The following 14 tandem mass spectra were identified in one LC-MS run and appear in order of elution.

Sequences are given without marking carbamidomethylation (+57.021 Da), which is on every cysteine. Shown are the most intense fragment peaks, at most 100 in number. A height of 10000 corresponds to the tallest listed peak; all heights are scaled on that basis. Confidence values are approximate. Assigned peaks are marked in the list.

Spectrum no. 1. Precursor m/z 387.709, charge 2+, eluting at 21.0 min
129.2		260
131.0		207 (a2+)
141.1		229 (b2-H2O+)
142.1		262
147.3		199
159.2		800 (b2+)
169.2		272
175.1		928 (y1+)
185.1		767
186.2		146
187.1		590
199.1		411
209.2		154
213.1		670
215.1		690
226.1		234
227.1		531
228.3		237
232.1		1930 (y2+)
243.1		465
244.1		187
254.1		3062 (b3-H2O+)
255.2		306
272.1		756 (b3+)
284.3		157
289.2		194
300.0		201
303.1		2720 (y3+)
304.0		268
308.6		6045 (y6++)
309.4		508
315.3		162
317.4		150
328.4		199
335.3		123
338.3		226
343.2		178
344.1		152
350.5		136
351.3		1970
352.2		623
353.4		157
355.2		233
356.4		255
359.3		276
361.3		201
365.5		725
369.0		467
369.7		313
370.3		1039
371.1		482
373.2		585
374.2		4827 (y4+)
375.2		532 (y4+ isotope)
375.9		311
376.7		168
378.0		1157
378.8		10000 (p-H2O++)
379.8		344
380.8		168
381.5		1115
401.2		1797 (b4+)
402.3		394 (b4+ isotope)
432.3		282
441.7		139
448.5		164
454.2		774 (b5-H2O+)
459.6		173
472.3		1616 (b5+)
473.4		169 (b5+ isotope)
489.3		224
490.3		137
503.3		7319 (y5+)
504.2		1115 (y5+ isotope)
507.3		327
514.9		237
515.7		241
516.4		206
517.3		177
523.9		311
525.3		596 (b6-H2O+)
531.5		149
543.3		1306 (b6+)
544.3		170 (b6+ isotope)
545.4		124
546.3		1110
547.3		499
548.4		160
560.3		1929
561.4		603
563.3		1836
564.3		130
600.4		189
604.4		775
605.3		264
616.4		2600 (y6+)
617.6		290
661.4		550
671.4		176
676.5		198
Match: GTIEAAGR, confident
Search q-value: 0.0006
From protein: Spore germination protein Q (HNR31_001189, A0A7W0BZS3)
Taxon: Thermaerobacillus caldiproteolyticus

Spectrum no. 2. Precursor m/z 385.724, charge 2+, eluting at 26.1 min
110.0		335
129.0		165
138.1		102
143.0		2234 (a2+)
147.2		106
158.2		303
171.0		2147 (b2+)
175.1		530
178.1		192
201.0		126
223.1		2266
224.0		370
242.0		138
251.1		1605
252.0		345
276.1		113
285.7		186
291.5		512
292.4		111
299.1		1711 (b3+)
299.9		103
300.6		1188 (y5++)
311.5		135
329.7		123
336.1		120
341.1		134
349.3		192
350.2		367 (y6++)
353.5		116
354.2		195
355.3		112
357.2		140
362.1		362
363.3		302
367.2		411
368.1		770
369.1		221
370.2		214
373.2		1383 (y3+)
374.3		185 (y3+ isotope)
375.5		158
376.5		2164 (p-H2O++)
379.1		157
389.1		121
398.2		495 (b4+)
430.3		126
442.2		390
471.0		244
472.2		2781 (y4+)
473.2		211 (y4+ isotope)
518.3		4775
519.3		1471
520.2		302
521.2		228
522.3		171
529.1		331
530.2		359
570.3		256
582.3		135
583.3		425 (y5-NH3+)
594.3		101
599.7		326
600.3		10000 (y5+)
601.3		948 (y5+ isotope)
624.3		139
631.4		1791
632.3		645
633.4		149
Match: AVQVPEK, confident
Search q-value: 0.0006
From protein: Polyribonucleotide nucleotidyltransferase (pnp, A0A7V9Z4M6)
Taxon: Thermaerobacillus caldiproteolyticus

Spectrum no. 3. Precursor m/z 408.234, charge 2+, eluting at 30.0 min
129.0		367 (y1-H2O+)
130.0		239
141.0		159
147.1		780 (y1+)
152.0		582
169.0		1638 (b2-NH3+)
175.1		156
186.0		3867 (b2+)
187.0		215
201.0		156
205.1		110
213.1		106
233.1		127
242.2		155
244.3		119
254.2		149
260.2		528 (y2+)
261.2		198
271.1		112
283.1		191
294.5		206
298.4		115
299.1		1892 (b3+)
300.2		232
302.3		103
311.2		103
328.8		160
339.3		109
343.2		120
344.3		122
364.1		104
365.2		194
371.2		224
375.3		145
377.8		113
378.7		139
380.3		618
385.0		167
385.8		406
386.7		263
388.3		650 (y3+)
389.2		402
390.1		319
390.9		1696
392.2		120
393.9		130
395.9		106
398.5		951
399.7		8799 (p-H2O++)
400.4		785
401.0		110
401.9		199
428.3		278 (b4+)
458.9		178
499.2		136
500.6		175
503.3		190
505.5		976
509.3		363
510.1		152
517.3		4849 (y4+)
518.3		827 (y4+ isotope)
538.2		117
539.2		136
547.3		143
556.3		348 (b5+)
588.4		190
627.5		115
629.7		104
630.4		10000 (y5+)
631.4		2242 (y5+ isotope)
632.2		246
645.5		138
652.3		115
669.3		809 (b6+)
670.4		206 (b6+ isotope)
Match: GQIEQLK, confident
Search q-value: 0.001
From protein: long-chain-alcohol dehydrogenase (HNR31_002379, A0A7W0C0N7)
Taxon: Thermaerobacillus caldiproteolyticus

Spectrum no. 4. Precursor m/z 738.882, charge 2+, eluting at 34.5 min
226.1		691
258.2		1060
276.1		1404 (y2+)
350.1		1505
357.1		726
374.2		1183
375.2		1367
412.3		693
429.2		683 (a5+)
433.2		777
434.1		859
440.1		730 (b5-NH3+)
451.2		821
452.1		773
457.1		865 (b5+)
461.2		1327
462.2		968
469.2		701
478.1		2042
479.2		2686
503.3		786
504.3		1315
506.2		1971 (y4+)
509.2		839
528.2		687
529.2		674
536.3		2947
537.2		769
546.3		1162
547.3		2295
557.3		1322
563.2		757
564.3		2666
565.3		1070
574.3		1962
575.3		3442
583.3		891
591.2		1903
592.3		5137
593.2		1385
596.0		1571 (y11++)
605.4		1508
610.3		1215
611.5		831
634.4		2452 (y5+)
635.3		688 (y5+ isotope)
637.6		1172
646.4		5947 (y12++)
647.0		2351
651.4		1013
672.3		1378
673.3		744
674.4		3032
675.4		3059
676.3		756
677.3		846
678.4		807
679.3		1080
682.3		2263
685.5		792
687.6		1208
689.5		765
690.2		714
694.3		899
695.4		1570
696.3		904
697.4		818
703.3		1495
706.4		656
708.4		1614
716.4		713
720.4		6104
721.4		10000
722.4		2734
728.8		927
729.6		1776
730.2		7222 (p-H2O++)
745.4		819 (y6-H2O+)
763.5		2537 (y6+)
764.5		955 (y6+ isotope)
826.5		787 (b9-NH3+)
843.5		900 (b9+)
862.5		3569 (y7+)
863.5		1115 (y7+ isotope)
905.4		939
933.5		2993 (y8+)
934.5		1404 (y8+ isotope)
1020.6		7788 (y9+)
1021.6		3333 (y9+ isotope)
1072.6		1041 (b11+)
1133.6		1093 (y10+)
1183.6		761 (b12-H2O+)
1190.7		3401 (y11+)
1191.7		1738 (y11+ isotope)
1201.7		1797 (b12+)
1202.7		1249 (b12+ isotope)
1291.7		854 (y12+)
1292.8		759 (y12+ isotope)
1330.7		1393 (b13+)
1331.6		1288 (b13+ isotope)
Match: NATGLSAVEKTEEK, confident
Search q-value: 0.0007
From protein: Ribonucleoside-diphosphate reductase (HNR31_000198, A0A7W0BYH5)
Taxon: Thermaerobacillus caldiproteolyticus

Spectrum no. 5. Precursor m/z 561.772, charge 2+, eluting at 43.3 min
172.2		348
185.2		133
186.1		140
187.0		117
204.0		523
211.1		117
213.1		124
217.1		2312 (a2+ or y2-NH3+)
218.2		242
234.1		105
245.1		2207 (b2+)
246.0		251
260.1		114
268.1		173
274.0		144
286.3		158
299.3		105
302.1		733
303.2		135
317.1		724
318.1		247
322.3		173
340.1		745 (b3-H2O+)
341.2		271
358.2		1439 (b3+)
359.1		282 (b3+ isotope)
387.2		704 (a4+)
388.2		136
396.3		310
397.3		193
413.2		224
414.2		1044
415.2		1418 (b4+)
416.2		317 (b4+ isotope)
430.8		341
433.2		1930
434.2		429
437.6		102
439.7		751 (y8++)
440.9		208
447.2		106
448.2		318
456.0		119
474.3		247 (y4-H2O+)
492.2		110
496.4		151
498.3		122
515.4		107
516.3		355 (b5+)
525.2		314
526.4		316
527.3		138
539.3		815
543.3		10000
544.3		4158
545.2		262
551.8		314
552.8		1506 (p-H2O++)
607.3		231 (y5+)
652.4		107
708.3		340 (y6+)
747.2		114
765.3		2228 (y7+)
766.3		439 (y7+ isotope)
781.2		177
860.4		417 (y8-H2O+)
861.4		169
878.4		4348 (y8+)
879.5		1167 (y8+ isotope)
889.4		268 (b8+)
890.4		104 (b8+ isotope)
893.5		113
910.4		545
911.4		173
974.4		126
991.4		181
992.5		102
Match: MIIGTDEESK, confident
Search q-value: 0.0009
From protein: Succinyl-diaminopimelate desuccinylase (HNR31_000615, A0A7W0BXB9)
Taxon: Thermaerobacillus caldiproteolyticus

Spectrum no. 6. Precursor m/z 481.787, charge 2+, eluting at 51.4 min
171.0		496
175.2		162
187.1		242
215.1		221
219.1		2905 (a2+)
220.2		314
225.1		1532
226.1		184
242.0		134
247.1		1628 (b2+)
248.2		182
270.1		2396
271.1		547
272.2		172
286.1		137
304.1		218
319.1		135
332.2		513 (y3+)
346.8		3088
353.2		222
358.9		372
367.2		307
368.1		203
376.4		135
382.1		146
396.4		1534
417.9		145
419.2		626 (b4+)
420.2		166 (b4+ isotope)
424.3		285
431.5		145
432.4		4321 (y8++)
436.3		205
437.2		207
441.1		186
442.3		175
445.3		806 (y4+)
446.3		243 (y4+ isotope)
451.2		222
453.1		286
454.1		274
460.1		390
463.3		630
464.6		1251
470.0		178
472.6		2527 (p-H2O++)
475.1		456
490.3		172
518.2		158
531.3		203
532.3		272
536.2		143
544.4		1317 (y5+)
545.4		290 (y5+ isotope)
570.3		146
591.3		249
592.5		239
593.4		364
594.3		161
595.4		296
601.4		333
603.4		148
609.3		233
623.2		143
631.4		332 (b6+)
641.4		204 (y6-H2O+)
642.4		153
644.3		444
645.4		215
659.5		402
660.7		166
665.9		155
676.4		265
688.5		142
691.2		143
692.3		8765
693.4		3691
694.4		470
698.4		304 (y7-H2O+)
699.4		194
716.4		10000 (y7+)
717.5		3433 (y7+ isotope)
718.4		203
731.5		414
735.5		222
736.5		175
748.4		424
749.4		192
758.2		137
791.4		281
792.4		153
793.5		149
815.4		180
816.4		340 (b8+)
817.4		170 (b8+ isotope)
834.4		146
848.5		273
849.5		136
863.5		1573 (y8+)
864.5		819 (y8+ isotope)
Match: VFGDVLGKK, confident
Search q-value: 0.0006
From protein: Iron complex transport system substrate-binding protein (HNR31_002024, A0A7V9Z752)
Taxon: Thermaerobacillus caldiproteolyticus

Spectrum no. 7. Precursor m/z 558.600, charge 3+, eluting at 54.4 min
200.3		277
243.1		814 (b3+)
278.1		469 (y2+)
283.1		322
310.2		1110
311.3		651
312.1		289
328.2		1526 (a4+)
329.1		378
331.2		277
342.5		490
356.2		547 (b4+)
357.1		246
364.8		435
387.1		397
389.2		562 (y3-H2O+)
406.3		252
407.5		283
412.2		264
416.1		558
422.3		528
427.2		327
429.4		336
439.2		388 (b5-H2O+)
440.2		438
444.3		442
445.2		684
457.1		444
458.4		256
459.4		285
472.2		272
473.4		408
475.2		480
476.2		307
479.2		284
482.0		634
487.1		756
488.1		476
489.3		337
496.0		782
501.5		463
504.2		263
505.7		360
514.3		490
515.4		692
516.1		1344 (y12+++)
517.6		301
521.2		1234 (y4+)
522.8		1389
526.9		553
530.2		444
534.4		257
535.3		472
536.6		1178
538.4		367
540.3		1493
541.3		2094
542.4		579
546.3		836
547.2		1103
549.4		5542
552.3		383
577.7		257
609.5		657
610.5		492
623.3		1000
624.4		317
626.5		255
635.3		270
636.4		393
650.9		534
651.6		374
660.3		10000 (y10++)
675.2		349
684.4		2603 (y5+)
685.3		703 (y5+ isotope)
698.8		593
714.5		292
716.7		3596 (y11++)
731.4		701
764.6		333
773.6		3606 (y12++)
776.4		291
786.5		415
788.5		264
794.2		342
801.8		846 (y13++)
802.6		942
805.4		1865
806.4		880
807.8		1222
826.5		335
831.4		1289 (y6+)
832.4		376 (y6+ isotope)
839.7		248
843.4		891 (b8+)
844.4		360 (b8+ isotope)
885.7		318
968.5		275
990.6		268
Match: AGNITKEEFYNEMK, confident
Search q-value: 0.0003
From protein: Foldase protein PrsA (prsA, A0A7V9Z672)
Taxon: Thermaerobacillus caldiproteolyticus

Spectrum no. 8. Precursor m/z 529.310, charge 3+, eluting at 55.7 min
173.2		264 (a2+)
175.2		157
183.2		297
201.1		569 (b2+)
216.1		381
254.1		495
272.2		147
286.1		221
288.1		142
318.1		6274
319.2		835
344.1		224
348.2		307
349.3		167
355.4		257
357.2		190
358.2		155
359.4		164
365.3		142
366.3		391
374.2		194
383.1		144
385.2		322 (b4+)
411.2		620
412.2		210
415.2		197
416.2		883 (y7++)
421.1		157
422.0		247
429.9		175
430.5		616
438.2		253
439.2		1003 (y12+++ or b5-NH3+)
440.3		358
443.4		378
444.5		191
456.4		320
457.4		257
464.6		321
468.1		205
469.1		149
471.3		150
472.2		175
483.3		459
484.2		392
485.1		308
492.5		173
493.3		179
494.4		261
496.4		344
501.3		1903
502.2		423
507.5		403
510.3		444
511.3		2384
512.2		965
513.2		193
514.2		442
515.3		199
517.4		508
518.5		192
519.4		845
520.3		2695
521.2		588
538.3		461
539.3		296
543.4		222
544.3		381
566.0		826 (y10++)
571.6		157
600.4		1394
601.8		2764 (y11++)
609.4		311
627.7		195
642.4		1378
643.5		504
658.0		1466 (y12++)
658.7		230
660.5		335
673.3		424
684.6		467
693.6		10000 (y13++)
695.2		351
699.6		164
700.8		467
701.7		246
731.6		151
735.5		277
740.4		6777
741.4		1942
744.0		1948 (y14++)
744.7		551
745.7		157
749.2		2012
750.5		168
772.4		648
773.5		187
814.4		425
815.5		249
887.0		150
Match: VTALATTPINKESLK, confident
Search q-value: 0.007
From protein: 4-hydroxythreonine-4-phosphate dehydrogenase (HNR31_002815, A0A7V9Z8J0)
Taxon: Thermaerobacillus caldiproteolyticus

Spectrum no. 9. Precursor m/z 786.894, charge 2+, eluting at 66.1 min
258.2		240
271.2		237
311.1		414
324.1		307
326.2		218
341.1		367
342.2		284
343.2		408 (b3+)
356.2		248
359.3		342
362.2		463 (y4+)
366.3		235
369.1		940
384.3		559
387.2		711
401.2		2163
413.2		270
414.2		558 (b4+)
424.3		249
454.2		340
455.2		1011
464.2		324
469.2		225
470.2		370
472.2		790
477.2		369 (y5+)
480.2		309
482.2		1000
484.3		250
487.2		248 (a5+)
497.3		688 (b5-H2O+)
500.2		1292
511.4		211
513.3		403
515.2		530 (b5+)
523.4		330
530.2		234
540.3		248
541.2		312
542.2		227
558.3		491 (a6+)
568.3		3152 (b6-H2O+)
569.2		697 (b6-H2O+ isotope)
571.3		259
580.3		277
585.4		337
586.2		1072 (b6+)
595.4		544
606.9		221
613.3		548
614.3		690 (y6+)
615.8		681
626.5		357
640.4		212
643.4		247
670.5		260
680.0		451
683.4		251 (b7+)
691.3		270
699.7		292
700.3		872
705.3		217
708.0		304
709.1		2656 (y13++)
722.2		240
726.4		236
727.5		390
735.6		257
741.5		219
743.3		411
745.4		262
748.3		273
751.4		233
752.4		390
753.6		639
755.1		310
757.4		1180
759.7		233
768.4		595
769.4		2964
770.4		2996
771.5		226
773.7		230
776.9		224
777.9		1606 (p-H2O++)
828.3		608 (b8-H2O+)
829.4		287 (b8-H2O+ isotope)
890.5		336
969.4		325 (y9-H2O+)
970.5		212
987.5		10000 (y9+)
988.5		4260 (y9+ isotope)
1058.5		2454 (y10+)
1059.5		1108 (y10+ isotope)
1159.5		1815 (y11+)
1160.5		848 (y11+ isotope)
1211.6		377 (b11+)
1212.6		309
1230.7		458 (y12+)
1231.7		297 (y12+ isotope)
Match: GVWATAPYLHDGSAK, confident
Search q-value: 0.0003
From protein: YVTN family beta-propeller protein (HNR31_000666, A0A7V9Z4K9)
Taxon: Thermaerobacillus caldiproteolyticus

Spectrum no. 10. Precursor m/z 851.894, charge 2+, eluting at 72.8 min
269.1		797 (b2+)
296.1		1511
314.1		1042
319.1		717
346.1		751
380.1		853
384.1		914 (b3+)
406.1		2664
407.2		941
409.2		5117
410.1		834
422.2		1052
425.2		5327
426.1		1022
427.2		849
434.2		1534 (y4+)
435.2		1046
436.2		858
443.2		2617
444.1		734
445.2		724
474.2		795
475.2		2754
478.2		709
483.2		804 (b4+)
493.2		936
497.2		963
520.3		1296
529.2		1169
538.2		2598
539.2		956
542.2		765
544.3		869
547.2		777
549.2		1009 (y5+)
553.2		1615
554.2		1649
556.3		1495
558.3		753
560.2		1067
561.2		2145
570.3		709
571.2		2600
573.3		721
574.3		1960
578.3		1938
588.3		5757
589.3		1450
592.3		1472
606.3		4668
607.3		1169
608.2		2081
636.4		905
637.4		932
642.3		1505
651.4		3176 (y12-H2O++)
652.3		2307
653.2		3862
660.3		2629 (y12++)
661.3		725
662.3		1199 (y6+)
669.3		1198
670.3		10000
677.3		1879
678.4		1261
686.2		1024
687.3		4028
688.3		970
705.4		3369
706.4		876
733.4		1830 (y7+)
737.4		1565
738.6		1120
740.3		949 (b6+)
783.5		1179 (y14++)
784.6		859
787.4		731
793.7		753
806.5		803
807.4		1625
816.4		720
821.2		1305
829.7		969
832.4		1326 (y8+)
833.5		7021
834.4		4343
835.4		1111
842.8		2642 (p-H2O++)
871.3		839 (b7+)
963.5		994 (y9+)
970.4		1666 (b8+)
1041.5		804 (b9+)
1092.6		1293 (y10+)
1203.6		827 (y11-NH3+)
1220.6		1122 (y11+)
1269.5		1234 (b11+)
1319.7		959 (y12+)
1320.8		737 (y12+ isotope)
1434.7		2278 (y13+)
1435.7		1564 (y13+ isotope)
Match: HMDVQEMVALDSEAK, confident
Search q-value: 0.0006
From protein: Putative acetyltransferase (HNR31_001058, A0A7V9Z5E4)
Taxon: Thermaerobacillus caldiproteolyticus

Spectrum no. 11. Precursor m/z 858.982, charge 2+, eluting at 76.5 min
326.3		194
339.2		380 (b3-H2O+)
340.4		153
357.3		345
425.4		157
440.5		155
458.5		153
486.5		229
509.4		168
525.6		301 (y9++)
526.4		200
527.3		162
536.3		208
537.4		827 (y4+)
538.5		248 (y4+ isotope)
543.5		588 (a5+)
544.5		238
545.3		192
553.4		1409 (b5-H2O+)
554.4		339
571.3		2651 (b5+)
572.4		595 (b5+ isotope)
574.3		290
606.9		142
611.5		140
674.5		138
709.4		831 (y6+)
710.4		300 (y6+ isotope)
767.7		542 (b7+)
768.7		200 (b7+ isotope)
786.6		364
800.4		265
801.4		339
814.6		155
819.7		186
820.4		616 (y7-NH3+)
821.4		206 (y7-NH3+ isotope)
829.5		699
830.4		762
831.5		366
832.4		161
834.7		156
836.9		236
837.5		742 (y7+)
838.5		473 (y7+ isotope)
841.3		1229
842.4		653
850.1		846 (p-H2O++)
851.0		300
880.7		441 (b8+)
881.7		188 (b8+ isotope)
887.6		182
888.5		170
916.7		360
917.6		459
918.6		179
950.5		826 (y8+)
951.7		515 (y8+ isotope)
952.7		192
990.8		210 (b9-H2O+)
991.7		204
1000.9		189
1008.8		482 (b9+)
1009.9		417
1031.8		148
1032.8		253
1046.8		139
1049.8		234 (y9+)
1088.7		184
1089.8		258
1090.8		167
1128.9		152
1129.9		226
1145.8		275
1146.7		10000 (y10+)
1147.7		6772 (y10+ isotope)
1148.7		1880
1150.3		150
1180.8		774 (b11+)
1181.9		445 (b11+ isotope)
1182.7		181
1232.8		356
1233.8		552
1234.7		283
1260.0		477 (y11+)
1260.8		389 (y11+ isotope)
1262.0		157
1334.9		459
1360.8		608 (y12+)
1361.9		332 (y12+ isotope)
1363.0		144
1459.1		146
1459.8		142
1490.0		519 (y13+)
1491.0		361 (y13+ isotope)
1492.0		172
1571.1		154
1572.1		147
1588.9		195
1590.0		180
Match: KVETLPVIQGDYNLK, confident
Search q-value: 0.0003
From protein: acetate--CoA ligase (HNR31_000583, A0A7W0BWT8)
Taxon: Thermaerobacillus caldiproteolyticus

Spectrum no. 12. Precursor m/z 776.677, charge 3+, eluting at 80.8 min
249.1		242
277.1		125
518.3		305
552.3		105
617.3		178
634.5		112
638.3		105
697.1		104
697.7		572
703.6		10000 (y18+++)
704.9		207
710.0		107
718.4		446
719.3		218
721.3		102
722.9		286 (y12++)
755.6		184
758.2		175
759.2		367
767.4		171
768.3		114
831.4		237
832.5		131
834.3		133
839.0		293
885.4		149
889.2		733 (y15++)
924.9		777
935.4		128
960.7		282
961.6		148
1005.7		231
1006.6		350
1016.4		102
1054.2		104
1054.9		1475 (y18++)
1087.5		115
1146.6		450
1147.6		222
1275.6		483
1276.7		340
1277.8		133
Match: GYPYATCASINDEICHGFPR, probable
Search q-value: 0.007
From protein: Methionine aminopeptidase (map, A0A7V9Z8L2)
Taxon: Thermaerobacillus caldiproteolyticus

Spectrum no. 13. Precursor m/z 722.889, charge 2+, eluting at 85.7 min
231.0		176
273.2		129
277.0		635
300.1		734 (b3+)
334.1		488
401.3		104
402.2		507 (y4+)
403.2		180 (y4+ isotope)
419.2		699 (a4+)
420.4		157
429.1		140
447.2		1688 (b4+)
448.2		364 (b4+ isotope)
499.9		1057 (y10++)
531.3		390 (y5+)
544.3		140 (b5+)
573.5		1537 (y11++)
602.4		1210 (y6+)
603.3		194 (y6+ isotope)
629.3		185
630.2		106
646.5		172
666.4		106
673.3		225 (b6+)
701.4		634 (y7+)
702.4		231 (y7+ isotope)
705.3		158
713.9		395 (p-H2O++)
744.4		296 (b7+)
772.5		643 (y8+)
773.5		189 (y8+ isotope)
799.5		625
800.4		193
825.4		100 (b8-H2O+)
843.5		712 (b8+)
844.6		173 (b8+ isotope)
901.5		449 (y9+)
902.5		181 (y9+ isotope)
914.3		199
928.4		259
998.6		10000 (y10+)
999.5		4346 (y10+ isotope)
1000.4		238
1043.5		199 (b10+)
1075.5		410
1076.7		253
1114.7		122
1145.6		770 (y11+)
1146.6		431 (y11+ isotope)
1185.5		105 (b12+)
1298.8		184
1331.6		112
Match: LGEFPEAVAEAALK, confident
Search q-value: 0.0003
From protein: Arginine--tRNA ligase (argS, A0A7W0BZG5)
Taxon: Thermaerobacillus caldiproteolyticus

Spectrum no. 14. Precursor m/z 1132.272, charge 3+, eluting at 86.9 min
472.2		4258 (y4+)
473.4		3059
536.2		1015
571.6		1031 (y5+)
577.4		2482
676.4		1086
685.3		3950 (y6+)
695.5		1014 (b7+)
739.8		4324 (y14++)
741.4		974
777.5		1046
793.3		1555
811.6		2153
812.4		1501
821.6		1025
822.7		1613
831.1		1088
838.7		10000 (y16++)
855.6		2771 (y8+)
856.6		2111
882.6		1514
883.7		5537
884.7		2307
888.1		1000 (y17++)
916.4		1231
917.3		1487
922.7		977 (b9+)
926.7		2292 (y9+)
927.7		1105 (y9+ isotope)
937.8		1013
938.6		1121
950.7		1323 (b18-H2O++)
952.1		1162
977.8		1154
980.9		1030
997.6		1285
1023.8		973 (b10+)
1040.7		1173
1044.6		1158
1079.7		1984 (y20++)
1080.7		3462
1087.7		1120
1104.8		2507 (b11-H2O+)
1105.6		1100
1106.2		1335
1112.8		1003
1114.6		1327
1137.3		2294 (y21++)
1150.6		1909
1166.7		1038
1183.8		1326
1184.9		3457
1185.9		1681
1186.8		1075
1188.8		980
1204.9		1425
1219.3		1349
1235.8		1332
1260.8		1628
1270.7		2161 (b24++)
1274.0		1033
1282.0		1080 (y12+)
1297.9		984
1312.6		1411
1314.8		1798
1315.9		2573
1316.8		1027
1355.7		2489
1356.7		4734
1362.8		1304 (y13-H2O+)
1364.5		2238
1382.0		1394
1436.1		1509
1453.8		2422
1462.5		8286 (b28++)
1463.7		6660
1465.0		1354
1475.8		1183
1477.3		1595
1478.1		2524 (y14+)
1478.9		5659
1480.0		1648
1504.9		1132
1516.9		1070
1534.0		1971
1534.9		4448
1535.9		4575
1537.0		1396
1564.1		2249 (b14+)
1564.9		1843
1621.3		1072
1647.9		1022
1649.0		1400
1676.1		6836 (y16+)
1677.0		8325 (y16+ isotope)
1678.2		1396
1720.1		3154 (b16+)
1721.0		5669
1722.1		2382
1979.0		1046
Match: ANPGLLEKVTVDYYGVPTPVNQLAGINVPEAR, confident
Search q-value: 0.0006
From protein: Ribosome-recycling factor (frr, A0A7V9Z4P4)
Taxon: Thermaerobacillus caldiproteolyticus

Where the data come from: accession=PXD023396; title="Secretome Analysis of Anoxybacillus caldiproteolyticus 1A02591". This one is from Thermaerobacillus caldiproteolyticus. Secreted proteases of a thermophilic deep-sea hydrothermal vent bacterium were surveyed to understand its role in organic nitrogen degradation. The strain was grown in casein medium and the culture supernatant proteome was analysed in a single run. The sample: strain: 1A02591; material: culture supernatant (secretome); medium: casein medium (0.3% casein, 0.2% yeast extract, artificial seawater, pH 7.5); time: 12 h growth at 55°C; extract: TCA/acetone precipitated proteins, trypsin digest; genome: JAEILW000000000. The proteins had been digested by trypsin. Fragmentation was carried out by CID, with LTQ Orbitrap Elite as the instrument. Low-resolution MS/MS; allow 0.5 m/z on fragment masses.